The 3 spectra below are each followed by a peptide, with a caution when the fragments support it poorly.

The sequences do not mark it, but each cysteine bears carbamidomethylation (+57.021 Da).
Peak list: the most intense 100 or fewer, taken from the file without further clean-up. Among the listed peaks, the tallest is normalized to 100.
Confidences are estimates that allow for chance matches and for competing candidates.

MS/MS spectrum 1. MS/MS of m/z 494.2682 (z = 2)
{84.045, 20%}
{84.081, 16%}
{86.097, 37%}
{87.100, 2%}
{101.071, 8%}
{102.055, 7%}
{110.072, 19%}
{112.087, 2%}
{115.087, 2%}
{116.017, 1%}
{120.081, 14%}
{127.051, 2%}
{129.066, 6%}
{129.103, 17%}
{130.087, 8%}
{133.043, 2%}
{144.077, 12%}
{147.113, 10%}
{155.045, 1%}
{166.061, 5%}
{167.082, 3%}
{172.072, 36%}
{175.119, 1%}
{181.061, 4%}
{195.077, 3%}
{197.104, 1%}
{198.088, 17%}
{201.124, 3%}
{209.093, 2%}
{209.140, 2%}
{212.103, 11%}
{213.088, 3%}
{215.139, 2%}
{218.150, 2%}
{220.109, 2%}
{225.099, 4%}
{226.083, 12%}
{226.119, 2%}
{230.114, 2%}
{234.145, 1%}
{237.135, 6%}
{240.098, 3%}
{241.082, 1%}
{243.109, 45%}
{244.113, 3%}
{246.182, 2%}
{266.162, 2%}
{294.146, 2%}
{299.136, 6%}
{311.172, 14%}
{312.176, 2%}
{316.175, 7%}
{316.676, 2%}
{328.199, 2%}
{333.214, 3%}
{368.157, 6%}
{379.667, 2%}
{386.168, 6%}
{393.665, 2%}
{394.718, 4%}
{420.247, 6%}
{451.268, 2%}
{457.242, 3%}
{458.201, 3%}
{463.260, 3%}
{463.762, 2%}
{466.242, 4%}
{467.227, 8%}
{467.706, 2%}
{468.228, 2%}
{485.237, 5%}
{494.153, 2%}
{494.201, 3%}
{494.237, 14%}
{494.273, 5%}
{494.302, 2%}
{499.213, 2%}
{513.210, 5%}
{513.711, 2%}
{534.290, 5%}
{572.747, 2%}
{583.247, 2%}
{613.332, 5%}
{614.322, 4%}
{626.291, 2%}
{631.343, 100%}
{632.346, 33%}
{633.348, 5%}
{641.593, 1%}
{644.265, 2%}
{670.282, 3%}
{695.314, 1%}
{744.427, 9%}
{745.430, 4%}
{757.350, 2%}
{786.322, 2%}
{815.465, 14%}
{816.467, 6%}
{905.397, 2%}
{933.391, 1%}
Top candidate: [Acetyl]-Q[Deamidated]AIPNSSVK selected as M+1 (75%) / [Acetyl]-QAIPNSSVK selected as M+2 (15%)
Observed mass: 986.522 Da (M+1 peak)
Labelled peaks for the first candidate: imm. K-NH3 at 84.081, imm. L/I at 86.097, imm. L/I M+1 at 87.100, y1-H2O at 129.103, y1-NH3 at 130.087, y1 at 147.113, y2 at 246.182, internal PNS at 299.136, y6++ at 316.175, y6++ M+1 at 316.676, y3 at 333.214, internal PNSS at 386.168, y4 at 420.247, internal PNSSV at 485.237, y5 at 534.290, y6-H2O at 613.332, y6-NH3 at 614.322, y6 at 631.343, y6 M+1 at 632.346, y6 M+2 at 633.348, y7 at 744.427, y7 M+1 at 745.430, y8 at 815.465, y8 M+1 at 816.467

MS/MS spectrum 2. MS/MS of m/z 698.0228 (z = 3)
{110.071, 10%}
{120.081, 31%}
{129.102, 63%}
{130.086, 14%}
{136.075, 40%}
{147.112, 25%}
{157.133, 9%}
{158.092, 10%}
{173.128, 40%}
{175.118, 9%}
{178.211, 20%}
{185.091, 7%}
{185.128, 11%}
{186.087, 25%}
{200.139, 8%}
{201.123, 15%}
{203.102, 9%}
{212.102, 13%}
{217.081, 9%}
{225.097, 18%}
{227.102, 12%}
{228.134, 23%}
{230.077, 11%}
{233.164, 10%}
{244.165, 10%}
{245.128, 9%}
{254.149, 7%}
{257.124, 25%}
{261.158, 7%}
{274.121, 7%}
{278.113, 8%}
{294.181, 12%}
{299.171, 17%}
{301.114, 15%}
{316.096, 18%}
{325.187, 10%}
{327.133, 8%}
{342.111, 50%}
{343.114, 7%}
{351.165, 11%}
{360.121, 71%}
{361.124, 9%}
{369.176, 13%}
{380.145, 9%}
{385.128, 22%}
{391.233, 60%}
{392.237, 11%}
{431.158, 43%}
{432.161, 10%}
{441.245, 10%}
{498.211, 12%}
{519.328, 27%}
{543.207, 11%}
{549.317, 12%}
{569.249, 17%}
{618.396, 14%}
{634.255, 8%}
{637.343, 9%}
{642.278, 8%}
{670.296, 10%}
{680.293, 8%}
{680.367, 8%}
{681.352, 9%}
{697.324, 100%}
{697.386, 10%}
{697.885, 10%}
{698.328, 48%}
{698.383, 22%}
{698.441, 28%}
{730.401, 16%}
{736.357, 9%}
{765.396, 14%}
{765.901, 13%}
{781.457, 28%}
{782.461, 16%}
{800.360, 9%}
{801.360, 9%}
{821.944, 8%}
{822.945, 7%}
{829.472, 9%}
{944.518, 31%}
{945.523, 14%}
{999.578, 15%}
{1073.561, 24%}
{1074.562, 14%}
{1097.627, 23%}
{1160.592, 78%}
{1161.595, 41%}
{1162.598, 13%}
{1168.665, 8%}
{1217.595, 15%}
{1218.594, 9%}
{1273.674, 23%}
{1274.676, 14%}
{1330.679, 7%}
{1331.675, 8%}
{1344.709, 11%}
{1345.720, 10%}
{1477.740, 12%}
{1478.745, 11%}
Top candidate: ETM[Oxidation]ALANALSEYYVKPFK selected as M+1 (99%)
PTMs: oxidation on M3
Observed mass: 2091.047 Da (M+1 peak)
Labelled peaks: imm. F at 120.081, y1-H2O at 129.102, y1-NH3 at 130.086, imm. Y at 136.075, y1 at 147.112, a2 at 203.102, internal ANA at 257.124, y2 at 294.181, internal LAN at 299.171, b3-H2O at 360.121, b3-H2O M+1 at 361.124, internal SEY at 380.145, y3 at 391.233, y3 M+1 at 392.237, b4-H2O at 431.158, b4-H2O M+1 at 432.161, y4 at 519.328, internal SEYY at 543.207, y5 at 618.396, y10++ at 637.343, y13++ at 765.396, y13++ M+1 at 765.901, y6 at 781.457, y6 M+1 at 782.461, b8-H2O at 800.360, b8-H2O M+1 at 801.360, y14++ at 821.944, y7 at 944.518, y7 M+1 at 945.523, y8 at 1073.561, y8 M+1 at 1074.562, y9 at 1160.592, y9 M+1 at 1161.595, y9 M+2 at 1162.598, y10 at 1273.674, y10 M+1 at 1274.676, y11 at 1344.709, y11 M+1 at 1345.720

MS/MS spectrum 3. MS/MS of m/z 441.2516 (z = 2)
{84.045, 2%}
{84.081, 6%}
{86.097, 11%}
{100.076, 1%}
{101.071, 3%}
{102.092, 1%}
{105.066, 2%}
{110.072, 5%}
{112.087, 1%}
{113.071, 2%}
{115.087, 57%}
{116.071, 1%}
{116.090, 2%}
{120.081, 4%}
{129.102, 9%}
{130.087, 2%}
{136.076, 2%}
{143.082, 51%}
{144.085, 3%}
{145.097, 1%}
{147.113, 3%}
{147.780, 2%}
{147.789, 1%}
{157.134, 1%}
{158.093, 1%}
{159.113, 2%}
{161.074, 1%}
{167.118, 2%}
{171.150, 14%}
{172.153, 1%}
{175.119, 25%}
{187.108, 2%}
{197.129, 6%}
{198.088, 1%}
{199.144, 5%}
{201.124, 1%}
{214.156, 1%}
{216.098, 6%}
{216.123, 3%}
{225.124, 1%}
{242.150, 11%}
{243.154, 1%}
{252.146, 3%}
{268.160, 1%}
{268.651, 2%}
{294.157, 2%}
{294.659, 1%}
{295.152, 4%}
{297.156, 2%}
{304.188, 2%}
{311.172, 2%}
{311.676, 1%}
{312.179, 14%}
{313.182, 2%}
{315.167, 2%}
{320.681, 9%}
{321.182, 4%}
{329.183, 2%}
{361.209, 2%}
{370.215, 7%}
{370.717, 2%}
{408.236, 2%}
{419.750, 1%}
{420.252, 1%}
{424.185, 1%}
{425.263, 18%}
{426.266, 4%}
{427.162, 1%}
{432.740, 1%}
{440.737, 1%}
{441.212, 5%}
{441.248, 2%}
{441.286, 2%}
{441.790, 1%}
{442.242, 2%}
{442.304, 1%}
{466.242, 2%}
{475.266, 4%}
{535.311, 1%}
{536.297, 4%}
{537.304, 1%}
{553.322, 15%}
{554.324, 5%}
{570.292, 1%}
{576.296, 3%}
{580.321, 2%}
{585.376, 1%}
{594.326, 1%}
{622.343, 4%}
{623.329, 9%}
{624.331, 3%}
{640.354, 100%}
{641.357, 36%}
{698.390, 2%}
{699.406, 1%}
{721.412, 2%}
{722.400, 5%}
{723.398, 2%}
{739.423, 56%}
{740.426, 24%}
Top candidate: [Acetyl]-VVSQIHR selected as M+1 (90%)
PTMs: acetylation on the N-terminus
Observed mass: 880.489 Da (M+1 peak)
Labelled peaks: imm. Q-NH3 at 84.045, imm. L/I at 86.097, imm. Q at 101.071, imm. H at 110.072, imm. R-NH3 at 112.087, y1-NH3 at 158.093, internal VS-CO at 159.113, y1 at 175.119, internal VS at 187.108, internal SQ-H2O at 198.088, internal QI-CO at 214.156, internal SQ at 216.098, internal QI at 242.150, internal QI M+1 at 243.154, y4-NH3++ at 268.651, y2-NH3 at 295.152, internal VSQ-H2O at 297.156, internal SQI-H2O at 311.172, y2 at 312.179, y2 M+1 at 313.182, internal VSQ at 315.167, y5++ at 320.681, y5++ M+1 at 321.182, internal SQI at 329.183, y6-H2O++ at 361.209, y6++ at 370.215, y6++ M+1 at 370.717, y3-NH3 at 408.236, y3 at 425.263, y3 M+1 at 426.266, internal SQIH at 466.242, y4-H2O at 535.311, y4-NH3 at 536.297, y4-NH3 M+1 at 537.304, y4 at 553.322, y4 M+1 at 554.324, y5-H2O at 622.343, y5-NH3 at 623.329, y5-NH3 M+1 at 624.331, y5 at 640.354, y5 M+1 at 641.357, y6-H2O at 721.412, y6-NH3 at 722.400, y6-NH3 M+1 at 723.398, y6 at 739.423, y6 M+1 at 740.426

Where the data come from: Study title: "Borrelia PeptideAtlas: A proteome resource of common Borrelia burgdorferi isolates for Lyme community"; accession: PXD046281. The sample under study is from Borreliella burgdorferi. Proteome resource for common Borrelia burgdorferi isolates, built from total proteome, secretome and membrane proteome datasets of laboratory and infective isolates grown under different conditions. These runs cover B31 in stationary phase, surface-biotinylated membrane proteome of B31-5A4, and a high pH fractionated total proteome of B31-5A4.